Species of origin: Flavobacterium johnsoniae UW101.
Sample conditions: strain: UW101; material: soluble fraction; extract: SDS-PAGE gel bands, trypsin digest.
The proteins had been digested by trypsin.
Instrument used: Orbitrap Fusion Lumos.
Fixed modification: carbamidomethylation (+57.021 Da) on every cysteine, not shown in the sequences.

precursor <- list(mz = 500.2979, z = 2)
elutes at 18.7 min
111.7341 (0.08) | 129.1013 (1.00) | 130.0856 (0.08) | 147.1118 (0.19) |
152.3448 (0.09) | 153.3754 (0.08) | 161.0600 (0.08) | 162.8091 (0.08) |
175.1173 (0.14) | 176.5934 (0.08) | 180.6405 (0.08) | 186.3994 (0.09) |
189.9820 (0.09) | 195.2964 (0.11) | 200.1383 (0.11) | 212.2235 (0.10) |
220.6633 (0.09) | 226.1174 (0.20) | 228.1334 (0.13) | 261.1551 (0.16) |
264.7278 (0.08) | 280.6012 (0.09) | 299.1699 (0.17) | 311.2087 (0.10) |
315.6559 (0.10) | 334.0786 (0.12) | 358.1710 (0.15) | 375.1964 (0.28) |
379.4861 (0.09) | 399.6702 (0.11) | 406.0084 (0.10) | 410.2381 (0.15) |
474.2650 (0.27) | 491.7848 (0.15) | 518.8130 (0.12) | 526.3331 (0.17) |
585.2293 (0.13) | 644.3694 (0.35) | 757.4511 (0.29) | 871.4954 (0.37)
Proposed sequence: KNIAVVNNK
Est. probability: 0.99
Other candidates: none found
Modified residues: none
Calculated mass: 998.5873 Da
Precursor mass error: -6.0 ppm
Share of listed intensity explained: 66%
Bonds covered: 7 of 8
Annotated peaks: y1 +K 147.1118 | y2 +N 261.1551 | y3 +N 375.1964 | y4 +V 474.2650 | y6 +AV 644.3694 | y7 +I 757.4511 | y8 +N 871.4954 | b5 526.3331 | y1-H2O 129.1013 | y1-NH3 130.0856 | y3-NH3 358.1710 | b2-NH3 226.1174 | b4-NH3 410.2381 | parent-NH3 2+ 491.7848 | internal-NI-CO 200.1383 | internal-NI 228.1334 | internal-NIA 299.1699